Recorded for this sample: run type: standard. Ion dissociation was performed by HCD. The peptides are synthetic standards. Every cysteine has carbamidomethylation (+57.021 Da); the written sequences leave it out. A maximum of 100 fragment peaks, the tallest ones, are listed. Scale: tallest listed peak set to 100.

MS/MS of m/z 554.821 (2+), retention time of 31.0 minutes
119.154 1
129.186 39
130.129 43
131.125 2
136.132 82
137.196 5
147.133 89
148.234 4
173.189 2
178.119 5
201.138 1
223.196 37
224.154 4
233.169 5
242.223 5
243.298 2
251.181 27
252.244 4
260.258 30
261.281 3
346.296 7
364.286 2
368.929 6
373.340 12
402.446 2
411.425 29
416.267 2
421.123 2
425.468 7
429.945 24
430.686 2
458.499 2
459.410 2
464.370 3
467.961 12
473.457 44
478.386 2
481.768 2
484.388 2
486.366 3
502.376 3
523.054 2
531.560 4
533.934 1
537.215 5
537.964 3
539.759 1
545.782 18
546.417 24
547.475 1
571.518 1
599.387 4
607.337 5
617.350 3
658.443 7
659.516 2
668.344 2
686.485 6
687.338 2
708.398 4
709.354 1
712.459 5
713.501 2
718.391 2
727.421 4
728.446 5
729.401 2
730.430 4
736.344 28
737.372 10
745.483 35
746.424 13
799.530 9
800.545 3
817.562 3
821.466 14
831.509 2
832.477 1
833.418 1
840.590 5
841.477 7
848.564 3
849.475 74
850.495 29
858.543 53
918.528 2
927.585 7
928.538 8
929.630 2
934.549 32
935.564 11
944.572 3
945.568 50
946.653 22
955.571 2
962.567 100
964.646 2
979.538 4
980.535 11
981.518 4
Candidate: YSLSRELLK [very likely, 85%]
Formula: C50H85N13O15
Explained intensity: 9%
Cleavages seen: 3 of 8
Residues whose order the peaks leave open: L3-L8
Annotation:
481.768: b8^2+
858.543: y7
928.538: y8-NH3
945.568: y8